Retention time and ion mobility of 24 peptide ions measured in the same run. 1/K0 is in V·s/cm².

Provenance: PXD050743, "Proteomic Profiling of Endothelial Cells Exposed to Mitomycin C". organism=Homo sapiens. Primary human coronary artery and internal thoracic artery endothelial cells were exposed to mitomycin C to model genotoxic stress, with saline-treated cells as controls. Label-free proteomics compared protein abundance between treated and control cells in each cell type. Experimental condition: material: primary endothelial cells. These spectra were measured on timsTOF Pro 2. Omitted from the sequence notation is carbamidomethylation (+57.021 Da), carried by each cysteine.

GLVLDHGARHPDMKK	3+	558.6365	9.3	0.840
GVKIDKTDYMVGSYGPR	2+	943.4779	22.8	1.075
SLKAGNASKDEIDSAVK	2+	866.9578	11.5	1.108
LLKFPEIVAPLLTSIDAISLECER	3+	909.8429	63.7	1.008
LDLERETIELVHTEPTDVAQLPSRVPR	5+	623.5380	50.3	0.908
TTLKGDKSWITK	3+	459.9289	13.1	0.744
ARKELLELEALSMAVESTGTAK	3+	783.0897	50.7	1.032
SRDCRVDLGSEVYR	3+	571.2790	16.2	0.809
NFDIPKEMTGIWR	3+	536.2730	48.6	0.803
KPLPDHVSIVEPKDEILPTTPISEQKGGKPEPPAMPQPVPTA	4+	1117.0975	42.8	1.040
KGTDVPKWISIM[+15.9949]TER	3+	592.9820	29.0	0.872
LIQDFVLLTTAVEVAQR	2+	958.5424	61.6	1.238
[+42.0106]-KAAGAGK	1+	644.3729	9.0	1.005
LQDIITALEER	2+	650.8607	46.7	0.929
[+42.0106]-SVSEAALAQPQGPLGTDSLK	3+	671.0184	55.9	0.913
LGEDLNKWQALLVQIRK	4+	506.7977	51.8	0.786
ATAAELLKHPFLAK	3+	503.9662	33.0	0.815
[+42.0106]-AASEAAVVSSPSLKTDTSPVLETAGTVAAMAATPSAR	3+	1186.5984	57.6	1.381
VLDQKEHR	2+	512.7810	5.0	0.825
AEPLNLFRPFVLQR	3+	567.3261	55.1	0.759
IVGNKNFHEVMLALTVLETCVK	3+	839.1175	59.2	1.069
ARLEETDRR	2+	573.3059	5.8	0.869
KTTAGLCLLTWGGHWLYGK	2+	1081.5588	54.2	1.315
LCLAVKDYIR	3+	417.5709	32.8	0.742